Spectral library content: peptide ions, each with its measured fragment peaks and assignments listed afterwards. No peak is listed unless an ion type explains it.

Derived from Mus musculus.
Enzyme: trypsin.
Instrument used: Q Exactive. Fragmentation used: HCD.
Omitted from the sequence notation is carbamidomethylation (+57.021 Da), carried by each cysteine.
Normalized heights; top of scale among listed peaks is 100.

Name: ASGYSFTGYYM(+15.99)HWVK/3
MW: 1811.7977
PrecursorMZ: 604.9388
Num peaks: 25
129.102 19 y1-H2O
130.086 12 y1-NH3
131.081 25 a2
136.075 100 imm Y
141.065 8 b2-H2O
147.112 17 y1
159.076 14 b2
159.091 12 imm W
198.086 16 b3-H2O
246.181 5 y2
290.112 11 int SGY-H2O
308.123 10 int SGY
432.259 9 y3
550.253 5 y8++
550.755 6 y8++ isotope
568.779 4 y9-CH4SO++
569.319 11 y4
600.778 11 y9++
652.357 5 y5-CH4SO
815.414 8 y6-CH4SO
879.415 9 y6
978.480 4 y7-CH4SO
1035.500 8 y8-CH4SO
1099.499 16 y8
1200.551 12 y9
How sure: very strong, 99%

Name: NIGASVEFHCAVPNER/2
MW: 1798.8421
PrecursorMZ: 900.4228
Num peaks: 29
175.118 20 y1
200.139 52 a2
216.097 9 int GAS
228.133 34 b2
285.155 22 b3
316.148 8 int SVE
339.165 9 b4-NH3
356.191 14 b4
426.195 8 b5-NH3
443.223 9 b5
498.229 11 y4-NH3
515.256 100 y4
565.259 8 y9++
614.324 17 y5
679.320 9 y11++
685.359 18 y6
722.835 7 y12++
786.864 21 y14++
843.390 11 y15++
845.390 53 y7
955.468 10 b9
982.451 44 y8
1115.493 15 b10
1129.513 42 y9
1258.563 40 y10
1285.589 19 b12
1357.638 18 y11
1444.667 30 y12
1572.715 43 y14
How sure: very strong, 99%